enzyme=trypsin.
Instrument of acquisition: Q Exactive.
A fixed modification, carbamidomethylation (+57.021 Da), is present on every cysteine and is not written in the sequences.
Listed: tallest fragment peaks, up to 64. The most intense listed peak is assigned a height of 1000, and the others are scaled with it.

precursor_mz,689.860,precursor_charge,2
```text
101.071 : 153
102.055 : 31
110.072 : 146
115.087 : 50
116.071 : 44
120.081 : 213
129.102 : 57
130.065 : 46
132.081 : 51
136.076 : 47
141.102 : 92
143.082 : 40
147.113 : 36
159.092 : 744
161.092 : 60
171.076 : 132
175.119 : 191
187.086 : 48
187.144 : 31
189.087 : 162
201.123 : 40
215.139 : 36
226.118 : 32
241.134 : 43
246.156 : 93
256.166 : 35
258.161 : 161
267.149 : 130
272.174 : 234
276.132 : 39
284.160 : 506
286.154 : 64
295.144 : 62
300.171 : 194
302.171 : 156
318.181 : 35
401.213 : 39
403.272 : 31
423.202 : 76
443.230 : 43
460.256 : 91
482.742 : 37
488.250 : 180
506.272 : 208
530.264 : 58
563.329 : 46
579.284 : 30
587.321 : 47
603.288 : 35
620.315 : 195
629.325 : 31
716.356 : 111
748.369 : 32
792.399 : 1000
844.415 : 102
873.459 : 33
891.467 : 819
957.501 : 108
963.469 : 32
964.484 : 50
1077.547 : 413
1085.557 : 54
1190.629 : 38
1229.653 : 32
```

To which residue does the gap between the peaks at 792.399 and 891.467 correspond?
The spacing comes out at 99.068. That corresponds to valine (V), residue mass 99.068.

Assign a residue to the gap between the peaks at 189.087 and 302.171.
The residue mass of leucine or isoleucine (L/I) is 113.084, which matches the gap of 113.084.

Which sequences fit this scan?
* STLWVTANPYAR - firm, 99%

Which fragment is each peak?
- 175.119: y1
- 246.156: y2
- 506.272: y4
- 620.315: y5
- 792.399: y7
- 891.467: y8
- 1077.547: y9
- 1190.629: y10
- 189.087: b2
- 302.171: b3
- 488.250: b4
- 587.321: b5
- 603.288: y5-NH3
- 171.076: b2-H2O
- 284.160: b3-H2O
- 161.092: a2
- 460.256: a4
- 187.144: int(TL-CO)
- 201.123: int(VT)
- 215.139: int(TL)
- 258.161: int(WV-CO)
- 272.174: int(LW-CO)
- 286.154: int(WV)
- 300.171: int(LW)
- 136.076: Imm-Y
- 159.092: Imm-W

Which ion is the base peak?
That peak, m/z 792.399, is y7: the last 7 residues (TANPYAR), charge 1+.

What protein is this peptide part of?
Alpha-2-macroglobulin (MXAN_2417, Q1D9N6), residues 1404 to 1415.

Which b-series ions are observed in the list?
b2, b3, b4 and b5.